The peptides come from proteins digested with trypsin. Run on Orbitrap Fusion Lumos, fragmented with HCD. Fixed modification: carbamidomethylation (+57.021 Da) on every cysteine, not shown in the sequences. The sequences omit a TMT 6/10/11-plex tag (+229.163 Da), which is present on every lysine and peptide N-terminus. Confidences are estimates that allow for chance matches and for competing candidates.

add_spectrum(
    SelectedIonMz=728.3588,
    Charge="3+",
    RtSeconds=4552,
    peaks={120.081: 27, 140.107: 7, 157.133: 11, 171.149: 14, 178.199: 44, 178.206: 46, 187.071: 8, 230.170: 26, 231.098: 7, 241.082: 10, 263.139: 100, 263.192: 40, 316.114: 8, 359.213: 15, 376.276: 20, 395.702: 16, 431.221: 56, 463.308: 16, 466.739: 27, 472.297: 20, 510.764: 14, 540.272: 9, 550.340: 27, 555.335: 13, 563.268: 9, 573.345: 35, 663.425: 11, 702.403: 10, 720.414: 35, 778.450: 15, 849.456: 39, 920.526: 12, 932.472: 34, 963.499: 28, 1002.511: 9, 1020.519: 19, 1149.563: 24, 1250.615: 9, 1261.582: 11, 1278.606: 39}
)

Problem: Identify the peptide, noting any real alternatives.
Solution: EITFENGEELTEEGLPF
Confidence in the match: 99%

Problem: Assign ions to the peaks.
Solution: 263.139 y2, 359.213 b1, 472.297 b2, 573.345 b3, 720.414 b4, 849.456 b5, 963.499 b6, 1020.519 b7, 1149.563 b8, 1278.606 b9, 555.335 b3-18, 702.403 b4-18, 1002.511 b7-18, 1261.582 b9-17, 1250.615 a9, 187.071 int GE, 231.098 int TE, 316.114 int GEE, 120.081 imm F, 230.170 tag ion

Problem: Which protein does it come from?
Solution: Endoplasmic reticulum resident protein 44 (Erp44, Q9D1Q6), residues 247 to 263.

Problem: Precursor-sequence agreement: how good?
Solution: Theoretical m/z = 728.3580, thus error = +1.2 ppm.